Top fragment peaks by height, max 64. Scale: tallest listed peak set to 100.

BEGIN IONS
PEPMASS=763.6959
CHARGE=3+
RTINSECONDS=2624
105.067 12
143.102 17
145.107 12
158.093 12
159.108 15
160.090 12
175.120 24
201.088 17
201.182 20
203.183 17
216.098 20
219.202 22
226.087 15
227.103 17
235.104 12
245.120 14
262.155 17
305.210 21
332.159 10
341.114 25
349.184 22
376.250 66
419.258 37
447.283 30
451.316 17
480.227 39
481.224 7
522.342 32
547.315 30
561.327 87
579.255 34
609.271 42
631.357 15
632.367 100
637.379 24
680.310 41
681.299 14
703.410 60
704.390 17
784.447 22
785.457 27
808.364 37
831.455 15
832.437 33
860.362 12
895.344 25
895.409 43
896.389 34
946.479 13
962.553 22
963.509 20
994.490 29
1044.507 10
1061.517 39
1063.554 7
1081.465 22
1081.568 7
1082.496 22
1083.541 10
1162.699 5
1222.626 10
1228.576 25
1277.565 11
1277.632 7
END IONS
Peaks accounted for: 158.093 = y1-NH3 | 175.120 = y1 | 201.088 = internal AE | 216.098 = internal SQ | 245.120 = y2-NH3 | 262.155 = y2 | 332.159 = y3-NH3 | 349.184 = y3 | 376.250 = b1 | 447.283 = b2 | 480.227 = y4 | 561.327 = b3 | 609.271 = y5 | 632.367 = b4 | 680.310 = y6 | 703.410 = b5 | 808.364 = y7 | 832.437 = b6 | 895.409 = y8 | 946.479 = b7 | 1044.507 = b8-NH3 | 1061.517 = b8 | 1228.576 = y11
Call: (+304.21)-AANAAENDFSVSQAEMSSR (secure)
PTMs: an iTRAQ 8-plex tag on the N-terminus; Chemical formula: C86[13C]7H149N28[15N]O36S; Precursor mass error: +0.6 ppm; Matched intensity: 52%; Backbone bonds with an ion: 16 of 18; From protein: ATP-binding cassette sub-family F member 1 (ABCF1, Q8NE71); Position in protein: 276-294; Taxon: Homo sapiens; Observed mass: 2288.066 Da

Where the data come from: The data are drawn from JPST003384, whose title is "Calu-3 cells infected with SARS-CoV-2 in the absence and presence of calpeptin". In terms of species, the sample is from Homo sapiens. Cell lysate proteins digested and fractionated (apparently cation exchange, CEX fractions); 85 min LC gradient on a TripleTOF 5600. Conditions of this sample: strain: Calu-3; material: cells. Protease used: trypsin. Instrument for these spectra: TripleTOF 5600.